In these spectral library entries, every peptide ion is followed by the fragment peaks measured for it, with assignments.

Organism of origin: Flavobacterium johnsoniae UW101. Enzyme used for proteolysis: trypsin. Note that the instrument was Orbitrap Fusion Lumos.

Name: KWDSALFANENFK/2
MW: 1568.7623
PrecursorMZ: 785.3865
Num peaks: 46
143.07 7
144.08 9
147.11 39 y1
151.09 11
159.09 57 imm(W)
170.06 17
184.11 10
187.00 10
190.20 10
197.74 10
226.08 15 int NE-H2O
244.09 25 int NE
256.09 11
270.16 25
283.14 18
287.19 19 a2
294.18 45 y2
298.15 43 b2-NH3
315.18 20 b2
387.19 30 int DSAL
391.20 19 y3-NH3
408.22 60 y3
430.21 38 b3
462.20 17 int FANE
499.69 12
519.26 13 y4-H2O
537.27 24 y4
588.28 17 b5
634.28 20 y5-NH3
651.31 53 y5
701.36 32 b6
720.34 11
722.35 54 y6
776.88 20 parent-NH3^2
848.43 21 b7
869.41 100 y7
919.46 23 b8
982.50 56 y8
1053.53 29 y9
1072.60 12
1140.57 48 y10
1238.58 15
1255.59 97 y11
1441.67 47 y12
1442.67 52 y12 13C
1544.93 12
Est. probability: 99%

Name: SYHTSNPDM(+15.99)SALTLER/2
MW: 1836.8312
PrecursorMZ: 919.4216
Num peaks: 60
172.10 3
175.12 17 y1
195.09 5
197.78 4
223.11 8 a2
224.22 4
239.11 37 int HT
299.50 4
301.13 6 int YH
324.02 4
370.15 44 b3-H2O
388.16 60 b3
417.25 9 y3
422.18 7
445.18 6
455.65 4
471.20 5 b4-H2O
489.21 22 b4
518.29 10 y4
540.22 6
558.23 13 b5-H2O
631.37 6 y5
662.29 6 a6
672.27 25 b6-H2O
690.28 16 b6
702.42 9 y6
753.37 32
762.38 22 y14-CH4SO^2
785.37 17 y14-H2O^2
785.87 21 y14-H2O^2 13C
788.34 5
789.45 15 y7
794.37 9 y14^2
794.88 12 y14^2 13C
869.91 6
872.48 38 y8-CH4SO
878.42 8
878.92 18
887.43 7 parent-CH4SO^2
893.39 5
905.26 6
910.42 9 parent-H2O^2
910.92 12 parent-NH3^2
936.48 14 y8
987.51 10 y9-CH4SO
1051.51 6 y9
1084.56 100 y10-CH4SO
1084.69 6
1148.56 63 y10
1198.60 25 y11-CH4SO
1262.61 19 y11
1267.62 6
1285.64 49 y12-CH4SO
1331.63 7 y12-H2O
1349.64 32 y12
1351.62 6
1368.67 6
1386.69 49 y13-CH4SO
1432.67 6 y13-H2O
1450.68 28 y13
Est. probability: 99%

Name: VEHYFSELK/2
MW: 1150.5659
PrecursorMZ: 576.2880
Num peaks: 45
110.07 61 imm(H)
120.08 9 imm(F)
123.73 6
125.65 7
127.72 7
129.10 79 y1-H2O
130.09 34 y1-NH3
136.08 17 imm(Y)
143.50 8
145.70 7
146.23 7
147.11 48 y1
150.21 6
151.63 7
156.08 8
161.41 8
161.72 9
162.05 7
175.12 14
177.25 9
187.11 8
201.12 30 a2
224.30 10
229.12 13 b2
249.10 14 int EH-H2O
260.20 54 y2
267.11 15 int EH
295.10 10
301.13 31 int HY
303.21 14
366.18 48 b3
462.23 100 y7^2
476.27 17 y4
517.75 13 y8-H2O^2
529.24 15 b4
610.81 10
623.34 43 y5
664.27 17
720.39 11
786.33 12
786.40 65 y6
874.37 19 b7-H2O
892.38 23 b7
923.46 30 y7
1123.68 11
Est. probability: 99%

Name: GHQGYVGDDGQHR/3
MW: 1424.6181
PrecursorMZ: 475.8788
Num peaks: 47
125.81 7
127.55 6
129.10 9
130.60 6
132.17 7
134.13 7
135.53 7
136.08 28 imm(Y)
145.06 7
150.98 7
151.30 8
167.09 32 a2
173.12 8
175.12 41 y1
178.06 25
193.10 13
195.09 67 b2
241.28 8
249.13 26 y4^2
249.61 9
258.12 13
260.12 8
264.13 8
297.64 11 y5-H2O^2
306.65 13 y5^2
312.18 18 y2
323.15 20 b3
349.15 13 int QGY
376.73 9
380.17 21 b4
392.67 10 y7^2
437.64 9
452.49 9
464.20 12
497.26 47 y4
508.20 10
515.24 25 a5
543.23 39 b5
589.75 11
612.28 38 y5
647.60 9
727.31 26 y6
766.32 18 y7-H2O
772.40 9
784.33 100 y7
883.40 29 y8
1125.93 11
Est. probability: 99%

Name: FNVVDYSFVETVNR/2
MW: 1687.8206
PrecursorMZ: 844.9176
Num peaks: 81
149.14 3
165.10 1
171.15 3 int VV-CO
175.09 1
175.12 6 y1
186.12 4 int NV-CO
199.14 2 int VV
200.14 3
214.12 5 int NV
217.10 10
219.15 1
228.13 6
234.12 6 a2
245.09 11 b2-NH3
250.12 1
251.10 2 int YS
261.16 1
262.12 100 b2
263.10 1
272.14 4 y2-NH3
279.10 2 int DY
289.16 4 y2
313.19 2 int NVV
314.17 4 int VVD
316.17 9
333.19 3 a3
342.18 2
344.16 2 b3-NH3
348.12 1 int DYS-H2O
361.19 25 b3
366.13 2 int DYS
371.20 1 y3-NH3
376.18 1 int FVE
380.16 2
388.23 3 y3
415.23 5
419.19 1
430.21 1
431.19 1
460.26 1 b4
472.25 1 y4-NH3
479.23 1
489.28 15 y4
495.19 2
505.24 2
540.21 1
546.26 1
594.26 1
600.31 1 y5-H2O
604.29 2
612.27 2
618.32 13 y5
639.28 1
693.32 1
717.39 13 y6
741.31 1
864.46 19 y7
902.46 3
923.41 1
933.48 1 y8-H2O
934.46 1 y8-NH3
951.49 36 y8
1070.52 1
1072.56 7
1096.54 2 y9-H2O
1114.55 46 y9
1185.65 2
1211.57 4 y10-H2O
1212.56 5 y10-NH3
1229.58 71 y10
1284.63 2
1310.63 2 y11-H2O
1311.63 3 y11-NH3
1328.65 54 y11
1335.30 1
1338.62 1
1348.71 1
1427.71 13 y12
1552.72 2
1553.73 2
1697.58 1
Est. probability: 99%